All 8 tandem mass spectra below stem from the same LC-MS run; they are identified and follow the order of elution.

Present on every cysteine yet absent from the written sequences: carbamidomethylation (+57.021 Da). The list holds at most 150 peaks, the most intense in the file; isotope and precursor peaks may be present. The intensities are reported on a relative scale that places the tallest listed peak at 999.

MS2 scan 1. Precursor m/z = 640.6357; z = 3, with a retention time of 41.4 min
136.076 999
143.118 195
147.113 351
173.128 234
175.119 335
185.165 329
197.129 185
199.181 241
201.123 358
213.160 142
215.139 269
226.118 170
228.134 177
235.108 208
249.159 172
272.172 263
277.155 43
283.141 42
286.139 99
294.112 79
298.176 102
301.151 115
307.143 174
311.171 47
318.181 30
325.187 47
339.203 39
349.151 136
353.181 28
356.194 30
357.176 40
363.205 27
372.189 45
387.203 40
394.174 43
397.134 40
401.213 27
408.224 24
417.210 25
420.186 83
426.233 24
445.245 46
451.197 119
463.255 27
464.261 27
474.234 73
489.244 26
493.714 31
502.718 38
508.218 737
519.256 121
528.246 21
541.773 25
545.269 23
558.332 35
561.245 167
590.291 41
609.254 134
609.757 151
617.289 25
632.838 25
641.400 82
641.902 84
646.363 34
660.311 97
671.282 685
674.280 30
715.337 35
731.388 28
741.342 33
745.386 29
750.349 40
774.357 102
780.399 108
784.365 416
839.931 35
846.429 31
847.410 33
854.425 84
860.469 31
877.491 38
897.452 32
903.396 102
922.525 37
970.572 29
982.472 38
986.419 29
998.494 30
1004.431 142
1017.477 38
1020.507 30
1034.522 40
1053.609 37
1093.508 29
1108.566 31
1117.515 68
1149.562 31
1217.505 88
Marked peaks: 147.113 y(1) +K, 307.143 y(2) +C, 394.174 y(3) +S, 451.197 y(4) +G, 508.218 y(5) +G, 671.282 y(6) +Y, 784.365 y(7) +L, 897.452 y(8) +I, 998.494 y(9) +T, 750.349 y(14)²⁺, 349.151 b(3) +YGQ, 420.186 b(4) +A, 519.256 b(5) +V, 590.291 b(6) +A, 1004.431 b(10)-H2O, 1117.515 b(11)-H2O, 197.129 internal TI-H2O, 215.139 internal TI, 249.159 internal LY-CO, 277.155 internal LY, 286.139 internal VAD, 356.194 internal GQAV, 357.176 internal AVAD, 136.076 immonium Y
Peptide: YGQAVADDTTILYGGSCK isolated at M+1 (prob. 99%)
Molecular formula: C82H127N21O30S; Intensity explained: 47%

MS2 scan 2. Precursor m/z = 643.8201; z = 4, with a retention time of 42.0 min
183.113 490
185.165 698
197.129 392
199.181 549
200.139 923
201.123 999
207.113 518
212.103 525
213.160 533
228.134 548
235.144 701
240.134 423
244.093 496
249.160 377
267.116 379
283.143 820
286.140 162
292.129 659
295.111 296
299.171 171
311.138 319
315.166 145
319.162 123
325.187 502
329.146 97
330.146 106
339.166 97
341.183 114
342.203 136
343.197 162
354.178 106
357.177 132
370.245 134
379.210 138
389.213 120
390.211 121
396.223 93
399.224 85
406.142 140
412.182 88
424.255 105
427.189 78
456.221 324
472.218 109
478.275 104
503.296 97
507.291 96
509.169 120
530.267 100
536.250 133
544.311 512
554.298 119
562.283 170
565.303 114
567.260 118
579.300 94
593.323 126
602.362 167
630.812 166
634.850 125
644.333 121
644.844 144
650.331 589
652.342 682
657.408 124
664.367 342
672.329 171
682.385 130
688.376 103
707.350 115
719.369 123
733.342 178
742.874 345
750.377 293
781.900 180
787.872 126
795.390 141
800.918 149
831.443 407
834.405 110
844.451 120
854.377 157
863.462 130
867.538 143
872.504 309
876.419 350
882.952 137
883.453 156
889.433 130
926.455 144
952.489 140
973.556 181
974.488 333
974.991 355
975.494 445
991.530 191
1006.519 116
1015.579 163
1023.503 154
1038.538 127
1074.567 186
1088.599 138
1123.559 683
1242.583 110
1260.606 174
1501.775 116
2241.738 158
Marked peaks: 319.162 y(3) +GDK, 456.221 y(4) +H, 652.342 y(6) +PV, 1123.559 y(10), 562.283 y(10)²⁺, 1260.606 y(11) +H, 630.812 y(11)²⁺, 800.918 y(14)²⁺ +VQI, 974.488 y(17)²⁺ +PSY, 292.129 b(3) +GAY, 742.874 y(13)-NH3²⁺, 974.991 y(17)²⁺ M+1, 975.494 y(17)²⁺ M+2
Peptide: GAYFANPSYVQIHPTCIPVHGDK isolated at M+1 (prob. 85%)
Molecular formula: C117H171N31O33S; Intensity explained: 17%

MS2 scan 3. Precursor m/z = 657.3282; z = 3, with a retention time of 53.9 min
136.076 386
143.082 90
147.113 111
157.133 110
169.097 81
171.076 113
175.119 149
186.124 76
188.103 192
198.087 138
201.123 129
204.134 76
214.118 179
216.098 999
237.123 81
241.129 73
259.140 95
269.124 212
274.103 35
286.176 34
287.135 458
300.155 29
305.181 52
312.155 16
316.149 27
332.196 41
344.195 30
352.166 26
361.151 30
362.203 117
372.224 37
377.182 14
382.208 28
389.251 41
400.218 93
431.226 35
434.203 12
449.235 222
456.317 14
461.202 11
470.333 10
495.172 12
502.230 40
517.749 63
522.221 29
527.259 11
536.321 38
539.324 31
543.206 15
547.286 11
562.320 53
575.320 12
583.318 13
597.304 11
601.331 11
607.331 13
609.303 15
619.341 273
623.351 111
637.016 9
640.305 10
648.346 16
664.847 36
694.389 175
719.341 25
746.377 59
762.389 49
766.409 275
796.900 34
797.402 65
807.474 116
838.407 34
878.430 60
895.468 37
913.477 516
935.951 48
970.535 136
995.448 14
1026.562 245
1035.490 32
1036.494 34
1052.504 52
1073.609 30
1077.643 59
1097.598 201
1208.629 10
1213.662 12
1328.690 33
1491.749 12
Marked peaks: 175.119 y(1) +R, 389.251 y(3) +TI, 536.321 y(4) +F, 623.351 y(5) +S, 694.389 y(6) +A, 807.474 y(7) +L, 970.535 y(8) +Y, 1213.662 y(10) +DK, 607.331 y(10)²⁺, 1328.690 y(11) +D, 664.847 y(11)²⁺, 1491.749 y(12) +Y, 746.377 y(12)²⁺, 796.900 y(13)²⁺ +T, 878.430 y(14)²⁺ +Y, 214.118 b(2) +VN, 377.182 b(3) +Y, 372.224 y(3)-NH3, 461.202 b(4)-NH3, 186.124 a(2), 495.172 internal TYDD, 522.221 internal YDDK, 543.206 internal YTYD, 136.076 immonium Y, 797.402 y(13)²⁺ M+1
Peptide: VNYTYDDKYLASFTIR isolated at M+1 (prob. 98%)
Molecular formula: C91H133N21O28; Intensity explained: 23%

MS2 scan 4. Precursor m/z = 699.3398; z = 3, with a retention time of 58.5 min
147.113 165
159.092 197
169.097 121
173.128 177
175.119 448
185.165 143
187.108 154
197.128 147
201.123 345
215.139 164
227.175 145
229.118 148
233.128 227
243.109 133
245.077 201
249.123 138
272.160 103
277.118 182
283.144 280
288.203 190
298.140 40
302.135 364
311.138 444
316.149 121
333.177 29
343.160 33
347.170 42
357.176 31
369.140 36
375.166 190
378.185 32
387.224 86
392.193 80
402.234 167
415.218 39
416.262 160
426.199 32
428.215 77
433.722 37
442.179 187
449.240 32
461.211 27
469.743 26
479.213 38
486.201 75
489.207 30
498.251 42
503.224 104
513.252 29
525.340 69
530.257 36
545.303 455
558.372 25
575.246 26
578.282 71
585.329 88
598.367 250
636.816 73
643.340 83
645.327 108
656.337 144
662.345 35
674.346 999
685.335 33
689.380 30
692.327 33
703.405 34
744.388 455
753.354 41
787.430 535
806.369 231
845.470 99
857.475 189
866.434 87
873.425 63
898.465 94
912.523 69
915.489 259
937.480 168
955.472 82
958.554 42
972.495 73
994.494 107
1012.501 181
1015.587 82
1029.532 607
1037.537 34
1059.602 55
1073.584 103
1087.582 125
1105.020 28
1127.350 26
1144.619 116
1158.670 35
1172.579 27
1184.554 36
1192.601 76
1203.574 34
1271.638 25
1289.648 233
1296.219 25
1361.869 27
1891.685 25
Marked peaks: 175.119 y(1) +R, 288.203 y(2) +L, 416.262 y(3) +Q, 545.303 y(4) +E, 674.346 y(5) +E, 787.430 y(6) +L, 915.489 y(7) +Q, 1029.532 y(8) +N, 1192.601 y(9) +Y, 1289.648 y(10) +P, 645.327 y(10)²⁺, 187.108 b(2) +VS, 302.135 b(3) +D, 415.218 b(4) +L, 578.282 b(5) +Y, 692.327 b(6) +N, 806.369 b(7) +N, 656.337 y(5)-H2O, 898.465 y(7)-NH3, 449.240 y(7)-H2O²⁺, 1012.501 y(8)-NH3, 1271.638 y(10)-H2O, 636.816 y(10)-NH3²⁺, 169.097 b(2)-H2O, 387.224 a(4), 201.123 internal DL-CO, 229.118 internal DL, 243.109 internal NQ, 298.140 internal SDL-H2O, 316.149 internal SDL, 375.166 internal NPY, 479.213 internal SDLY, 489.207 internal YNNP, 503.224 internal PYNQ
Peptide: VSDLYNNPYNQLEEQLR isolated at M+1 (prob. 95%)
Molecular formula: C91H139N25O32; Intensity explained: 51%

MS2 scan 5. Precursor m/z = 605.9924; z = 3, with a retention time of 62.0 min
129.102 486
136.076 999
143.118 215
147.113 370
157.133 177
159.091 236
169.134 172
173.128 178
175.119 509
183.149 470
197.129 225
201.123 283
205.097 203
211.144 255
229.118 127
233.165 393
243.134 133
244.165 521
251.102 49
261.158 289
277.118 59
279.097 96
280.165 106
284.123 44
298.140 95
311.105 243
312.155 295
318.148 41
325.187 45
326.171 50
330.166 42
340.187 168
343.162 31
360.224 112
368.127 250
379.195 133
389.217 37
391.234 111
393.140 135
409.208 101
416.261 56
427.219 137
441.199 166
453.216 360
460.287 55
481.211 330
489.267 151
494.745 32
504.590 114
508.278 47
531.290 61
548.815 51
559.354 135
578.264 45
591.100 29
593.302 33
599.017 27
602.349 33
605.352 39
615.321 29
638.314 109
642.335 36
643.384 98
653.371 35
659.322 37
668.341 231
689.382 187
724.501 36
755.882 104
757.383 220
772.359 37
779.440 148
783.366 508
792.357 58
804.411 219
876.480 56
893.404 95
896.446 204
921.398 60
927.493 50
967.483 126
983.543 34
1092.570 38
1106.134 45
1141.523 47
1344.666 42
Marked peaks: 147.113 y(1) +K, 360.224 y(3) +VN, 489.267 y(4) +E, 602.349 y(5) +I, 689.382 y(6) +S, 804.411 y(7) +D, 1344.666 y(12), 261.158 b(2) +IF, 129.102 y(1)-H2O, 233.165 a(2)
Peptide: IFPIESPNIDSIEVNK isolated at M+1 (prob. 90%)
Molecular formula: C82H131N19O27; Intensity explained: 17%

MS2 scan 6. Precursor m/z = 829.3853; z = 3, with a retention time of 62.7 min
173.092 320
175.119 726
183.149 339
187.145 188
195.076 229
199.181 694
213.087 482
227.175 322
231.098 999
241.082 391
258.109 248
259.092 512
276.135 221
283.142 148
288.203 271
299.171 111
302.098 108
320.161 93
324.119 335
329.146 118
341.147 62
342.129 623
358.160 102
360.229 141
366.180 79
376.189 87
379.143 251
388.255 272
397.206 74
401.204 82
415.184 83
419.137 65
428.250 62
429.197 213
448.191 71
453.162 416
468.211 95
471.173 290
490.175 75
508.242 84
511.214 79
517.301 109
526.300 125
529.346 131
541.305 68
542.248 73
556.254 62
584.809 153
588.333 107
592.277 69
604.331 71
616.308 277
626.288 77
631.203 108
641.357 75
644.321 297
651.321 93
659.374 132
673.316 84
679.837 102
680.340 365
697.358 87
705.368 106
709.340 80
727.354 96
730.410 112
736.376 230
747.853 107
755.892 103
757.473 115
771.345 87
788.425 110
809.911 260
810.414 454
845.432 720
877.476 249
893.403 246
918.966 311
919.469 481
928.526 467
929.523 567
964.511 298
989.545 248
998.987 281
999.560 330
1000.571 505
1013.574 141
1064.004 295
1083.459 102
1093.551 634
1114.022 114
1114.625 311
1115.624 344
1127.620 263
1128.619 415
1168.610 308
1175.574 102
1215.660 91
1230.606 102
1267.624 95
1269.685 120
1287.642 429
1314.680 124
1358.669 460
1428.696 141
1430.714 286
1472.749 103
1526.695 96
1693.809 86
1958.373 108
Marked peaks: 388.255 y(4), 517.301 y(5) +E, 588.333 y(6) +A, 659.374 y(7) +A, 730.410 y(8) +A, 877.476 y(9) +F, 964.511 y(10) +S, 1093.551 y(11) +E, 1230.606 y(12) +H, 1287.642 y(13) +G, 644.321 y(13)²⁺, 1358.669 y(14) +A, 679.837 y(14)²⁺, 736.376 y(15)²⁺ +L, 809.911 y(16)²⁺ +F, 845.432 y(17)²⁺ +A, 918.966 y(18)²⁺ +F, 998.987 y(19)²⁺ +C, 709.340 y(20)³⁺ +E, 1114.022 y(21)²⁺ +T, 259.092 b(2) +EE, 641.357 y(7)-H2O, 241.082 b(2)-H2O, 342.129 b(3)-H2O, 471.173 b(4)-H2O, 631.203 b(5)-H2O, 231.098 a(2), 258.109 internal AEG, 329.146 internal AAEG, 366.180 internal FAF, 379.143 internal CFA, 680.340 y(14)²⁺ M+1, 810.414 y(16)²⁺ M+1, 919.469 y(18)²⁺ M+1
Peptide: EETECFAFLAGHESFAAAEGAIK isolated at M+1 (prob. 99%)
Molecular formula: C110H161N27O37S; Intensity explained: 42%

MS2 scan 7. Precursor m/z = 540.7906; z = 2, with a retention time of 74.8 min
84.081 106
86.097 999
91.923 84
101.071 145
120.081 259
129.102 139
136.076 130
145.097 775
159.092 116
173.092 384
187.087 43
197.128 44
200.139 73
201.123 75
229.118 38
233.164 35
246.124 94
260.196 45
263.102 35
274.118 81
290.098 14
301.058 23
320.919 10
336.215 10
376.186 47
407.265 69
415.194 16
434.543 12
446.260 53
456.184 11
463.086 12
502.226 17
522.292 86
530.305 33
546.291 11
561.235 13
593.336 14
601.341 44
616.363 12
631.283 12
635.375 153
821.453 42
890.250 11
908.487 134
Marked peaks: 260.196 y(2) +LK, 407.265 y(3) +F, 522.292 y(4) +D, 635.375 y(5) +L, 821.453 y(6) +W, 908.487 y(7) +S, 173.092 b(2) +TA, 129.102 y(1)-H2O, 145.097 a(2), 201.123 internal LD-CO, 229.118 internal LD, 246.124 internal SW-CO, 263.102 internal DF, 274.118 internal SW, 376.186 internal LDF, 415.194 internal WLD, 502.226 internal SWLD, 84.081 immonium K-NH3, 86.097 immonium L/I, 120.081 immonium F, 159.092 immonium W
Peptide: TASWLDFLK (prob. 99%)
Molecular formula: C52H77N11O14; Intensity explained: 81%

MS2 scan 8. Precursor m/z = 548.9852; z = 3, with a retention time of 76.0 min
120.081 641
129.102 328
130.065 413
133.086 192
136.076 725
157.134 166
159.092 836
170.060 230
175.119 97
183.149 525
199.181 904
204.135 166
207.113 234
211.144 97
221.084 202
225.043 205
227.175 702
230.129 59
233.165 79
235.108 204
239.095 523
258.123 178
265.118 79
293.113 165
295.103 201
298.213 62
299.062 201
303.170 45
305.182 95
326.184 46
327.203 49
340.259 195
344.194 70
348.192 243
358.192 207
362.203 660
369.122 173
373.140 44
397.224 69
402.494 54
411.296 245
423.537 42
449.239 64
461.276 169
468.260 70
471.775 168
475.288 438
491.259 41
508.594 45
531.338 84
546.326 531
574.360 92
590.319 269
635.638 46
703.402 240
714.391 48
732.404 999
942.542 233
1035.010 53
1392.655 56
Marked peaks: 204.135 y(2) +GK, 305.182 y(3) +T, 362.203 y(4) +G, 475.288 y(5) +I, 546.326 y(6) +A, 732.404 y(7) +W, 942.542 y(9) +PI, 471.775 y(9)²⁺, 227.175 b(2) +II, 340.259 b(3) +L, 411.296 b(4) +A, 574.360 b(5) +Y, 703.402 b(6) +E, 129.102 y(1)-H2O, 344.194 y(4)-H2O, 714.391 y(7)-H2O, 358.192 y(7)-NH3²⁺, 199.181 a(2), 183.149 internal PI-CO, 207.113 internal AY-CO, 211.144 internal PI, 230.129 internal WA-CO, 235.108 internal AY, 258.123 internal WA, 265.118 internal YE-CO, 293.113 internal YE, 298.213 internal ILA, 348.192 internal LAY, 397.224 internal PIW, 461.276 internal ILAY, 468.260 internal PIWA, 136.076 immonium Y, 159.092 immonium W
Peptide: IILAYEPIWAIGTGK (prob. 99%)
Molecular formula: C80H125N17O20; Intensity explained: 70%

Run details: The protein sample was treated with trypsin for digestion. Tandem mass spectra were obtained on Q Exactive HF.